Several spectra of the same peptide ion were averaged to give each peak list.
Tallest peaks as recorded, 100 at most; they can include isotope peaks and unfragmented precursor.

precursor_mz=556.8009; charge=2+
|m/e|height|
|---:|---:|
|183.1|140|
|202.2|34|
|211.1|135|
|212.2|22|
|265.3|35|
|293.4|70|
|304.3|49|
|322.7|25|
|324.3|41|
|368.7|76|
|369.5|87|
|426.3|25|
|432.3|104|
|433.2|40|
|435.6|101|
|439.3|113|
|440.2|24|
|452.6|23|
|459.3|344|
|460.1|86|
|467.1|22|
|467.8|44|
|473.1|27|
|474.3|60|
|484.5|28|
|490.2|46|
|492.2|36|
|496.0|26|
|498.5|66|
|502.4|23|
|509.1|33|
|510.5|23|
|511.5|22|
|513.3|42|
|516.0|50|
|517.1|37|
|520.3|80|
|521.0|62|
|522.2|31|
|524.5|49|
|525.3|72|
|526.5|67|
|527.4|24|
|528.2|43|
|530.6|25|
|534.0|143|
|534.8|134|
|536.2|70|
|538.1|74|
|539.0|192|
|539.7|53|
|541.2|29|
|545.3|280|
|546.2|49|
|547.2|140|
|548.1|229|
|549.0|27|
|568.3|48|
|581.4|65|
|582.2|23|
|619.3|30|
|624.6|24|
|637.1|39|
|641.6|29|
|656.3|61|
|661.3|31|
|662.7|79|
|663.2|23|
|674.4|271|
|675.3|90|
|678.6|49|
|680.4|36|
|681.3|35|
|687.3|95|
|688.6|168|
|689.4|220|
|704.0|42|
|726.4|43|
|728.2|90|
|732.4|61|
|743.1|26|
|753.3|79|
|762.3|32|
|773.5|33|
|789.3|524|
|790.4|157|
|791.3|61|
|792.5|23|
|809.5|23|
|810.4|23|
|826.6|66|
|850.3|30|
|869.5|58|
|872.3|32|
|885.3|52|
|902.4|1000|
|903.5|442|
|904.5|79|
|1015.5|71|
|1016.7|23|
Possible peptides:
- PIIDELQER, probability 99%
PTMs: none; Monoisotopic mass: 1111.5873 Da; Matched intensity: 46%; Bonds covered: 7 of 8; Organism: Escherichia coli; Order not shown by the fragments: E8-R9
Ions assigned:
m/z 304.3: y2
m/z 432.3: y3
m/z 545.3: y4
m/z 674.4: y5
m/z 789.3: y6
m/z 902.4: y7
m/z 1015.5: y8
m/z 211.1: b2
m/z 324.3: b3
m/z 439.3: b4
m/z 568.3: b5
m/z 809.5: b7
m/z 656.3: y5-H2O
m/z 183.1: a2
m/z 548.1: prec-H2O 2+
m/z 433.2: y3 13C
m/z 440.2: b4 13C
m/z 546.2: y4 13C
m/z 675.3: y5 13C
m/z 790.4: y6 13C
m/z 903.5: y7 13C

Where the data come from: Species: Escherichia coli. MS/MS fragmentation: CID. Expect fragment mass errors of up to 0.5 m/z.